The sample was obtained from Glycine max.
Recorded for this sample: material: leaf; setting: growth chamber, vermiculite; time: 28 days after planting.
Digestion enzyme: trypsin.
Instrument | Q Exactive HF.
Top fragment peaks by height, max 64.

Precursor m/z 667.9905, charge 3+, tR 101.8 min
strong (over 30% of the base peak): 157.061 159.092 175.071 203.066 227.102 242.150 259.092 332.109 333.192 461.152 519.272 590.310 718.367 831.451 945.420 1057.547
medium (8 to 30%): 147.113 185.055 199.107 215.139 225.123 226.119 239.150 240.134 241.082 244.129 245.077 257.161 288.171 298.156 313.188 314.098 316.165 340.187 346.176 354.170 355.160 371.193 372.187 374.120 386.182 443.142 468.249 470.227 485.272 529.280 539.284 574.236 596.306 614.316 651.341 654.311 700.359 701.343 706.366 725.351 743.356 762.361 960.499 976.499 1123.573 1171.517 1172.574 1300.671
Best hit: SDEELQKDPELQAWWK - 0.99
Elemental formula: C90H132N22O30 | Mass error: +0.8 ppm | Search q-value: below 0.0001 | Precursor neutral mass: 2000.950 Da
Fragment annotation:
y1 147.11
imm(W) 159.09
a2 175.07
b2-H2O 185.06
internal PE-CO 199.11
b2 203.07
internal PE 227.10
internal EE-H2O 241.08
internal LQ 242.15
internal KD 244.13
internal DE 245.08
internal QK 257.16
internal EE 259.09
internal LQA 313.19
b3-H2O 314.10
y2-NH3 316.17
b3 332.11
y2 333.19
internal PEL 340.19
internal ELQ 371.19
internal QKD 372.19
internal DEE 374.12
internal QAW 386.18
b4-H2O 443.14
b4 461.15
internal PELQ 468.25
internal KDPE 470.23
internal LQKD 485.27
y3 519.27
y8(2+) 529.28
internal PELQA 539.28
b5 574.24
y4 590.31
y5-NH3 701.34
y5 718.37
y6 831.45
b8 945.42
y7 960.50
y8 1057.55
b10 1171.52
y9 1172.57
y10 1300.67